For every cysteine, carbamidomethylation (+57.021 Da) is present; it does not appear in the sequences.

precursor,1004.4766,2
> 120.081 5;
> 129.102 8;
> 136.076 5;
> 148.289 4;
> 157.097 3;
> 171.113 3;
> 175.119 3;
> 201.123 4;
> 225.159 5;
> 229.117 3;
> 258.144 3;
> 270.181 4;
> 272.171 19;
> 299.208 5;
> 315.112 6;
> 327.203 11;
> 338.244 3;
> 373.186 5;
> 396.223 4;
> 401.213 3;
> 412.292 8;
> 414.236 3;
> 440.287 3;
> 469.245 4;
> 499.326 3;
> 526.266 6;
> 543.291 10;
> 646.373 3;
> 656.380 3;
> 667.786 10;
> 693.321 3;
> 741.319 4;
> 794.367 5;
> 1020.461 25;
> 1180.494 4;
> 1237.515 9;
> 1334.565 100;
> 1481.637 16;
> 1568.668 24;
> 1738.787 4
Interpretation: GVLGLSFPGCPETYEEPR - 99%
Modifications: only the fixed ones; Chemical formula: C89H134N22O29S; Monoisotopic mass: 2006.9408 Da; Mass error: -1.1 ppm; Explained intensity: 84%; Bonds covered: 14 of 17; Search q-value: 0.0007; Observed mass: 2006.939 Da; Order taken from the database: G1-V2, P11-E12, Y14-E15
Fragment ions: 175.119 y1; 272.171 y2; 401.213 y3; 693.321 y5; 794.367 y6; 1020.461 y8; 1180.494 y9; 1237.515 y10; 1334.565 y11; 667.786 y11(2+); 1481.637 y12; 741.319 y12(2+); 1568.668 y13; 1738.787 y15; 157.097 b2; 270.181 b3; 327.203 b4; 440.287 b5; 656.380 b7-H2O; 129.102 a2; 299.208 a4; 412.292 a5; 171.113 int(LG); 201.123 int(LS); 258.144 int(GLS); 315.112 int(PGC); 120.081 immonium F; 136.076 immonium Y

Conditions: Digested with trypsin. How were the spectra acquired? On Q Exactive HF, using HCD.